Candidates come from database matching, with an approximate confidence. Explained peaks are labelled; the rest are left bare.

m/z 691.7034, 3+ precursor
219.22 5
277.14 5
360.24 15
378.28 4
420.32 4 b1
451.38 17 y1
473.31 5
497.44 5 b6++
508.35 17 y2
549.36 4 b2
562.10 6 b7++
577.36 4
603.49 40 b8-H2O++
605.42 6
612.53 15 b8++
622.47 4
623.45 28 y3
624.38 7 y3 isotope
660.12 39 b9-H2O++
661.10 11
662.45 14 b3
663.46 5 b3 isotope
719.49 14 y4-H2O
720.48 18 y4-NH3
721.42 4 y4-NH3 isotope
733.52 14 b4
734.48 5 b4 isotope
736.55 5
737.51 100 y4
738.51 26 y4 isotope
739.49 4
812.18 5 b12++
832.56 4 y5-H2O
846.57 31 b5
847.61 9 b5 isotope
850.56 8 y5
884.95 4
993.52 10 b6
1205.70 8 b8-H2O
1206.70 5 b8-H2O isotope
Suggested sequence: [+304.2054]-DEIAIM[+15.9949]ETINN[+0.9840]GK[+304.2054] [75%]; else [+304.2054]-DEIAIM[+15.9949]ETIN[+0.9840]NGK[+304.2054] [20%]
These differ only in where the modification sits.

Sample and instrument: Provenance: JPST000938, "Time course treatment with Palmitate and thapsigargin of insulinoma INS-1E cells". Organism of origin: Rattus rattus. Recorded for this sample: material: INS-1E insulinoma cells; strain: INS-1E. The peptides result from digestion with trypsin. Run on LTQ Orbitrap Velos, fragmented with CID. Fragment tolerance: 0.5 m/z.